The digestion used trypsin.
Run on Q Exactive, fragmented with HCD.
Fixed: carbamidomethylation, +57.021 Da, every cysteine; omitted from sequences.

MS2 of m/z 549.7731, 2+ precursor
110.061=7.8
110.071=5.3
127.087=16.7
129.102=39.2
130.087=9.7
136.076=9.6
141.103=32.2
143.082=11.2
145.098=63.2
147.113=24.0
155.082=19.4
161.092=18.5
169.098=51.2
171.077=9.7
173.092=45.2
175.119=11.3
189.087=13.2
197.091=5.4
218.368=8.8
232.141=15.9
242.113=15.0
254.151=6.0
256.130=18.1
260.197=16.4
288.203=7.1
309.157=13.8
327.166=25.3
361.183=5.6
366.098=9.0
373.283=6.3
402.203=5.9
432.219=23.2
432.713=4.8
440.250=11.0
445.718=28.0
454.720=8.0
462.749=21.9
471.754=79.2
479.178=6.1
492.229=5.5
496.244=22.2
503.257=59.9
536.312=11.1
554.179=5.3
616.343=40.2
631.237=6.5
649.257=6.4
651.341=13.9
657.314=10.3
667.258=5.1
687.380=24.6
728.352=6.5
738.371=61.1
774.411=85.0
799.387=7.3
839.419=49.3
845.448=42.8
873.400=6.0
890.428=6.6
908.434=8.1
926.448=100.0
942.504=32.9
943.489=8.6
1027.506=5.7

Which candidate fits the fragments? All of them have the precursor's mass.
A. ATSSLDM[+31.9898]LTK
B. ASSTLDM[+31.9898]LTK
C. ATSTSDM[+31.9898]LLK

ATSTSDM[+31.9898]LLK, listed as C.

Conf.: probable
Ion assignments: y(1)-H2O at 129.102, y(1)-NH3 at 130.087, a(2) at 145.098, y(1) at 147.113, b(2)-H2O at 155.082, b(2) at 173.092, b(3)-H2O at 242.113, y(2) at 260.197, internal SDM[+31.9898] at 366.098, y(3) at 373.283, y(8)-H2O^2 at 454.720, internal SDM[+31.9898]L at 479.178, y(4) at 536.312, y(5) at 651.341, y(6) at 738.371, y(7) at 839.419, y(8)-H2O at 908.434, y(8) at 926.448, y(9) at 1027.506